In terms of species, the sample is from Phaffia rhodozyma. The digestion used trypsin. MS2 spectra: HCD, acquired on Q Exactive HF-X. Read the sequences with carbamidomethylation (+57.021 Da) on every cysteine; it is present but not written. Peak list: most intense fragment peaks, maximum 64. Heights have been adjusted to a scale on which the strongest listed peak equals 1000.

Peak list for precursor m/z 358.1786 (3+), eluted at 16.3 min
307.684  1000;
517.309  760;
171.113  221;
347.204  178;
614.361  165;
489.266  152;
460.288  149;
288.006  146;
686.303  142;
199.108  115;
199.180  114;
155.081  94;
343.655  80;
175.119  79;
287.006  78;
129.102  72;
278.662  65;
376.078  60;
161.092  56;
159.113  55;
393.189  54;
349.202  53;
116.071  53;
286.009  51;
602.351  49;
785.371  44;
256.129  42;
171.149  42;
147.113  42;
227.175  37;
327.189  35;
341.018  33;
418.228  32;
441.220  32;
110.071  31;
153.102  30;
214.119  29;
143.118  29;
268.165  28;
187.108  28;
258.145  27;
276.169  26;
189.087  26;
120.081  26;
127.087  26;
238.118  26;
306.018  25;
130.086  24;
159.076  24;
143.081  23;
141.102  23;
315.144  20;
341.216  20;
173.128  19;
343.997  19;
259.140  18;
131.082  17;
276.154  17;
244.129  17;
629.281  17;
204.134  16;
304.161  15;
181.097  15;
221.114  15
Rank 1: TSVVGGMHER
Chance of being right: 90%
Chemical formula: C43H73N15O15S; Monoisotopic mass: 1071.5131 Da; Error: +0.8 ppm; Intensity explained: 12%; Cleavages seen: 7 of 9; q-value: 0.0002; Protein match: Cytokinin riboside 5'-monophosphate phosphoribohydrolase LOG (A0A0F7SWB9); Taxon: Phaffia rhodozyma; Order taken from the database: T1-S2, G6-M7
Annotated peaks: 686.30 -> y6, 343.66 -> y6 2+, 175.12 -> y1, 161.09 -> a2, 393.19 -> y7 2+, 785.37 -> y7, 441.22 -> y3, 110.07 -> imm H, 189.09 -> b2, 315.14 -> y5 2+, 629.28 -> y5, 304.16 -> y2, 221.11 -> y3 2+
Likely also present: TPGLATR [z=2] - 199.11 -> b2, 256.13 -> b3, 347.20 -> y3, 460.29 -> y4, 517.31 -> y5, 614.36 -> y6